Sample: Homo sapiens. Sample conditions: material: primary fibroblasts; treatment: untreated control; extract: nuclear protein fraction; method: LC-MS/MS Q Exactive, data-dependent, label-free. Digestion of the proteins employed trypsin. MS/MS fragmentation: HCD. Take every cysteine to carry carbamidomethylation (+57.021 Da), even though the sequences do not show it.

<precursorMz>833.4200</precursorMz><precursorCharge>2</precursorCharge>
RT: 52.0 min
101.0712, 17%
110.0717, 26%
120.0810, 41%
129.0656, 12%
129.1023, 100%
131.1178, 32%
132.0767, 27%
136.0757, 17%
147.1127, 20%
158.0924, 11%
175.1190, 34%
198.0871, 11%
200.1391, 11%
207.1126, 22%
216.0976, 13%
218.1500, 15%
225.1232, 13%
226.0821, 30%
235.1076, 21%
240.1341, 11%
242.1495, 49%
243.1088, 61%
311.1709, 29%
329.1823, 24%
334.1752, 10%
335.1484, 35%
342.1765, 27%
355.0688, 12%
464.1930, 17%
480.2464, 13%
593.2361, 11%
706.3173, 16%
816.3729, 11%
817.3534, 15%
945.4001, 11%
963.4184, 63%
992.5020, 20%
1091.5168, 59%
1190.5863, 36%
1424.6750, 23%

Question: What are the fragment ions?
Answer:
  963.4184 y(7)
  1091.5168 y(8)
  242.1495 b(2)
  120.0810 imm. F
  1190.5863 y(9)
  335.1484 y(2)
  175.1190 y(1)
  311.1709 b(3)-H2O
  329.1823 b(3)
  1424.6750 y(11)
  207.1126 int SF-CO
  235.1076 int SF
  101.0712 imm. Q
  464.1930 y(3)
  706.3173 y(5)
  817.3534 y(6)-NH3
  216.0976 int QS
  225.1232 b(2)-NH3
  593.2361 y(4)
  158.0924 y(1)-NH3
  816.3729 y(6)-H2O
  198.0871 int QS-H2O
  945.4001 y(7)-H2O
  334.1752 int SFV

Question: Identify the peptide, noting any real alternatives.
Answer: LQSFVKEQLEECR
Probability: 0.99

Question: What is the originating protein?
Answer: Exocyst complex component 5 (EXOC5, O00471), residues 284 to 296.

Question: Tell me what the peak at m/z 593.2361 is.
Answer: That's y(4) at m/z 593.2361, in other words the last 4 residues (EECR), charge 1+.

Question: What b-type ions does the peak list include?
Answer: b2 and b3.